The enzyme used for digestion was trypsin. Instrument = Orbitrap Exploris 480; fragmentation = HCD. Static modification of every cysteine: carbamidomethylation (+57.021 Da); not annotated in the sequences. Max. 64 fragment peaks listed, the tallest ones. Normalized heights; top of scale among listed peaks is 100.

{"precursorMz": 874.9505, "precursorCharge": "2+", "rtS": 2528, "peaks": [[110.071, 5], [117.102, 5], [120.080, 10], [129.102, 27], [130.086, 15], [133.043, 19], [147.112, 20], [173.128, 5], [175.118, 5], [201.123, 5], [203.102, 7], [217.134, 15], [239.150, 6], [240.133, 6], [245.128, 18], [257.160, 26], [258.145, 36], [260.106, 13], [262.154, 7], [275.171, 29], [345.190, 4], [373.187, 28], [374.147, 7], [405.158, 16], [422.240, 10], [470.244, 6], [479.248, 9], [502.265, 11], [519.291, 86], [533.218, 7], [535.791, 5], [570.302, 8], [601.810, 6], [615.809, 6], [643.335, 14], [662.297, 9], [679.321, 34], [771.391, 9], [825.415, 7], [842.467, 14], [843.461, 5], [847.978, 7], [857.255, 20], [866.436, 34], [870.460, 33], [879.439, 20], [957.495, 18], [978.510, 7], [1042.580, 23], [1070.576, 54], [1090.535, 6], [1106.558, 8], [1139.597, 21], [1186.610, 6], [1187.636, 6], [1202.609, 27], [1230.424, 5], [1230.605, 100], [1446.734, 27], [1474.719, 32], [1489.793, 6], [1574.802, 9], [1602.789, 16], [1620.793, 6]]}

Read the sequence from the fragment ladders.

Charge 2+ and m/z 874.9505 put the neutral mass of the precursor at 1747.886 Da.

y series, read from the C-terminus, beginning at water plus a proton (19.018):
y1 147.112: +128.094 = K
y2 275.171: +128.059 = Q
y3 422.240: +147.069 = F
y4 519.291: +97.051 = P
y5 679.321: +160.030 = C(+57.02)
y7 879.439: +200.118 = a gap that fits L/I + S, or T + V (order open)
y8 978.510: +99.071 = V
y9 1106.558: +128.048 = Q
y? 1489.793: +383.235 = a stretch that the mass alone does not identify
Step from the final y ion to the whole peptide (MH+): 259.10 = a gap that fits C(+57.02) + V, or M + Q (order open)

b ions, from the N-terminus, starting at a proton (1.007):
b2 260.106: +259.099 = a gap that fits C(+57.02) + V, or M + Q (order open)
b3 374.147: +114.041 = N
b5 643.335: +269.188 = a gap that fits L/I + R (order open)
b6 771.391: +128.056 = Q
b7 870.460: +99.069 = V
b8 957.495: +87.035 = S
b9 1070.576: +113.081 = L/I
b10 1230.605: +160.029 = C(+57.02)
b12 1474.719: +244.114 = a gap that fits F + P, or L/I + M (order open)
b13 1602.789: +128.070 = Q
From the final b ion to the whole peptide (MH+ minus water): 128.09 = K

Sequence with mass gaps: [259.099 Da]N[269.188 Da]QVSLCPFQK. L = Leu or Ile.

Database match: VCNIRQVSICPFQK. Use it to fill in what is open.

259.099 = VC(+57.02) (calculated 259.099)
269.188 = IR (calculated 269.185)
Calculated mass 1747.886 Da; observed 1747.886 Da.

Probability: 99%
Fragment ions:
- 147.112: y1 +K
- 275.171: y2 +Q
- 422.240: y3 +F
- 519.291: y4 +P
- 679.321: y5 +C
- 879.439: y7 +SI
- 978.510: y8 +V
- 1106.558: y9 +Q
- 1489.793: y12 +NIR
- 825.415: y13++ +C
- 260.106: b2 +VC
- 374.147: b3 +N
- 643.335: b5 +IR
- 771.391: b6 +Q
- 870.460: b7 +V
- 957.495: b8 +S
- 479.248: b8++
- 1070.576: b9 +I
- 535.791: b9++
- 1230.605: b10 +C
- 615.809: b10++
- 1474.719: b12 +PF
- 1602.789: b13 +Q
- 129.102: y1-H2O
- 130.086: y1-NH3
- 257.160: y2-H2O
- 258.145: y2-NH3
- 502.265: y4-NH3
- 662.297: y5-NH3
- 470.244: b8-H2O++
- 842.467: a7
- 1042.580: a9
- 1202.609: a10
- 1446.734: a12
- 866.436: parent-NH3++
- 173.128: int SI-CO
- 201.123: int SI
- 217.134: int PF-CO
- 245.128: int PF
- 373.187: int PFQ
- 405.158: int CPF
- 533.218: int CPFQ
- 120.080: immonium F
- 133.043: immonium C(cam)